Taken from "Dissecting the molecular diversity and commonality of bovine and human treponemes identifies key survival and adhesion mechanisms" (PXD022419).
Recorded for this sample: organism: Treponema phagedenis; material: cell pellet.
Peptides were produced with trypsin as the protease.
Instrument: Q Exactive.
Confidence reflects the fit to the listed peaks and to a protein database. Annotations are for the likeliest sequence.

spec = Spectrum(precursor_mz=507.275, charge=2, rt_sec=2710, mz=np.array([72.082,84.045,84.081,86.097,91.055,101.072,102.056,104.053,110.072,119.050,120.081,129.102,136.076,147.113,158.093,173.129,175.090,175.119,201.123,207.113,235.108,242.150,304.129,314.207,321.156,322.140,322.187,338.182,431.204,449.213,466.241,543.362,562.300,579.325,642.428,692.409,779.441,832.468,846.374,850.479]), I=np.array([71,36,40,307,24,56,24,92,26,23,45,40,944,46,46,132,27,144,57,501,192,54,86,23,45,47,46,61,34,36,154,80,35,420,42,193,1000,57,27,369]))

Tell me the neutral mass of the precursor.
1012.535 Da, calculated as (m/z − 1.00728) × 2.

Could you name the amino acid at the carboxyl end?
The residue is arginine (R).

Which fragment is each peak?
- y1 +R, 175.119
- y2 +Y, 338.182
- y3 +Q, 466.241
- y4 +L, 579.325
- y5 +L, 692.409
- y6 +S, 779.441
- y7 +A, 850.479
- b2 +YA, 235.108
- b3 +S, 322.140
- y1-NH3, 158.093
- y2-NH3, 321.156
- y3-NH3, 449.213
- y4-NH3, 562.300
- y7-H2O, 832.468
- b3-H2O, 304.129
- a2, 207.113
- SL-CO internal, 173.129
- SL internal, 201.123
- LQ internal, 242.150
- SLL internal, 314.207
- imm(Q-NH3), 84.045
- imm(L/I), 86.097
- imm(Q), 101.072
- imm(Y), 136.076

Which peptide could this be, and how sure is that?
#1 YASLLQYR, 0.99

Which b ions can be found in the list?
b2 and b3.

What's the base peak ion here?
The m/z 779.441 peak is y6, meaning the last 6 residues (SLLQYR), charge 1+.

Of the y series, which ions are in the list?
y1, y2, y3, y4, y5, y6 and y7.

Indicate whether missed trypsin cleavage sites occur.
There are none.